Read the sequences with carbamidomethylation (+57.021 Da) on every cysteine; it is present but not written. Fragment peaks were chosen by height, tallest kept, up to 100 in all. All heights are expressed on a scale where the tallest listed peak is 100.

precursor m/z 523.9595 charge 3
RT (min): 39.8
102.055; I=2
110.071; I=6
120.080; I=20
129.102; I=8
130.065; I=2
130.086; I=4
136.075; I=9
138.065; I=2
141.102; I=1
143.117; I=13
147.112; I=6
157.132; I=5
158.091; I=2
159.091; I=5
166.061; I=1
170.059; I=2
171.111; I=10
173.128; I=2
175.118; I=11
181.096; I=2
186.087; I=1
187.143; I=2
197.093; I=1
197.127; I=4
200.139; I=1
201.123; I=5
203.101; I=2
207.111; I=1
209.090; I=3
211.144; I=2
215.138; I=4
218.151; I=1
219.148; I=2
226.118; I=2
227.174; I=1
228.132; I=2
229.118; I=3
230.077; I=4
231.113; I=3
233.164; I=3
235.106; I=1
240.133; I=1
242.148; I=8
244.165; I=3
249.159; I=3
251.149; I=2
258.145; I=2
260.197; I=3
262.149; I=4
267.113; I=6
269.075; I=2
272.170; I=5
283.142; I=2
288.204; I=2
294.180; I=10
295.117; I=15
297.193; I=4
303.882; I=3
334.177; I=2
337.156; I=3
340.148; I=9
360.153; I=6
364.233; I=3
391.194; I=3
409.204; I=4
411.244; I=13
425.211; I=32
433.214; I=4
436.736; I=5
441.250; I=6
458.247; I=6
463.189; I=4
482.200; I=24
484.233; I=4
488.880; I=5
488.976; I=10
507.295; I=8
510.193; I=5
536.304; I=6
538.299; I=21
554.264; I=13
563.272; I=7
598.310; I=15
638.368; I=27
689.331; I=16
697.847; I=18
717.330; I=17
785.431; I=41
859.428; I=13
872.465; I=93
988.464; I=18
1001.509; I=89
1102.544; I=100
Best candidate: AVALLTESFNLHVR
P(correct): 0.99
Molecular formula: C71H116N20O20 | Calculated mass: 1568.8675 Da | Error: -6.9 ppm | Intensity explained: 52% | Bond coverage: 9 of 13 | Protein match: 26S proteasome regulatory subunit RPN2 C-terminal domain-containing protein (PPAR00522_LOCUS12300, A0A7S0UZK3) | Location: 562-575 | Measured neutral mass: 1568.857 Da | Order not fixed by the main ion series: A1-V2, N10-L11, H12-V13
Fragment matches:
- Imm-E, 102.055
- Imm-H, 110.071
- Imm-F, 120.080
- a2, 143.117
- y1-NH3, 158.091
- b2, 171.111
- y1, 175.118
- internal LT-CO, 187.143
- internal LT-H2O, 197.127
- internal NL-CO, 200.139
- internal SF-CO, 207.111
- internal LT, 215.138
- internal LL, 227.174
- internal NL, 228.132
- internal SF, 235.106
- b3, 242.148
- internal LH, 251.149
- y3, 411.244
- y7^2, 436.736
- y4-NH3, 507.295
- y5, 638.368
- b8, 785.431
- y7, 872.465
- y8, 1001.509
- y9, 1102.544

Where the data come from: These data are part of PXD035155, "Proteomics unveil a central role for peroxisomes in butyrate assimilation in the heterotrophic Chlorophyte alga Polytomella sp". In terms of species, the sample is from Polytomella sp. SAG 198.80. Sample conditions: strain: SAG 198.80; material: cells; medium: HAP medium with acetate (1 gC/L); time: exponential growth phase. Digestion of the proteins employed trypsin. Recorded on Q Exactive HF.